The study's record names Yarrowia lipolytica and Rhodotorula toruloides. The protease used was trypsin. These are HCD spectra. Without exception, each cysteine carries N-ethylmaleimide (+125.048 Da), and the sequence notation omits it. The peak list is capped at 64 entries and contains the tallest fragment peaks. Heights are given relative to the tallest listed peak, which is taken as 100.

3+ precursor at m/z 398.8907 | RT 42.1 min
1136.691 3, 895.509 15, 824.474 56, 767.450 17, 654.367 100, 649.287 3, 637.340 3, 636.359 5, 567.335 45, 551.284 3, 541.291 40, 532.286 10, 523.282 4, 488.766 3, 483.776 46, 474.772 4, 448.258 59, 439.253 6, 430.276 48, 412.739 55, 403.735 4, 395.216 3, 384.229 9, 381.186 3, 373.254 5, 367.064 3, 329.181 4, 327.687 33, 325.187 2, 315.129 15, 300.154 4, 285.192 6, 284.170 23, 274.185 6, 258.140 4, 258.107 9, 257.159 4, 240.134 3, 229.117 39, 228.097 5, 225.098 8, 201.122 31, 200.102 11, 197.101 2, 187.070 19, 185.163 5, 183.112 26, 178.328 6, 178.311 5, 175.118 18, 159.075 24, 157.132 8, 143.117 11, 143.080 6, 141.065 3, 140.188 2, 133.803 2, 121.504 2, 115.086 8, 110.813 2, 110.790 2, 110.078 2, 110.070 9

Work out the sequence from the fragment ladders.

The neutral mass is 1193.650 Da for the 3+ precursor at m/z 398.8907.

Start at 19.018 (water plus a proton) and follow the y series from the C-terminus:
y1 175.118: +156.100 = R
y2 274.185: +99.067 = V
y3 373.254: +99.069 = V
y4 430.276: +57.022 = G
y5 567.335: +137.059 = H
y6 654.367: +87.032 = S
y7 767.450: +113.083 = L/I
y8 824.474: +57.024 = G
y9 895.509: +71.035 = A
Final y -> MH+: 299.15 = possibly L/I + W (order not shown)

b-ion series, N-terminus onward, starting at 1.007 (a proton):
b2 229.117: +228.110 = possibly D + L/I, or E + V, or M + P (order not shown)
b3 300.154: +71.037 = A
b? 541.291: +241.137 = possibly L/I + Q (order not shown)

Combined: [gap 228.110]AAGLSHGVVR. These steps give only the mass of each gap. Mass does not tell L from I, so L stands for either.

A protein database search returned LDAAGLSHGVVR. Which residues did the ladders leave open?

228.110 = LD (calculated 228.111)
Total: 1193.652 Da calculated, 1193.650 Da from the precursor.

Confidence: 0.99
What each peak is:
m/z 110.070: immonium H
m/z 115.086: int AA-CO
m/z 143.080: int AA
m/z 159.075: int DA-CO
m/z 175.118: y1
m/z 187.070: int DA
m/z 197.101: int SH-CO
m/z 200.102: int AAG
m/z 201.122: a2
m/z 225.098: int SH
m/z 229.117: b2
m/z 257.159: y2-NH3
m/z 258.107: int DAA
m/z 274.185: y2
m/z 284.170: y5^2
m/z 300.154: b3
m/z 315.129: int DAAG
m/z 327.687: y6^2
m/z 329.181: int AGLS
m/z 373.254: y3
m/z 381.186: int SHGV
m/z 384.229: y7^2
m/z 403.735: y8-H2O^2
m/z 412.739: y8^2
m/z 430.276: y4
m/z 439.253: y9-H2O^2
m/z 448.258: y9^2
m/z 474.772: y10-H2O^2
m/z 483.776: y10^2
m/z 523.282: b6-H2O
m/z 532.286: y11-H2O^2
m/z 541.291: b6
m/z 567.335: y5
m/z 636.359: y6-H2O
m/z 637.340: y6-NH3
m/z 654.367: y6
m/z 767.450: y7
m/z 824.474: y8
m/z 895.509: y9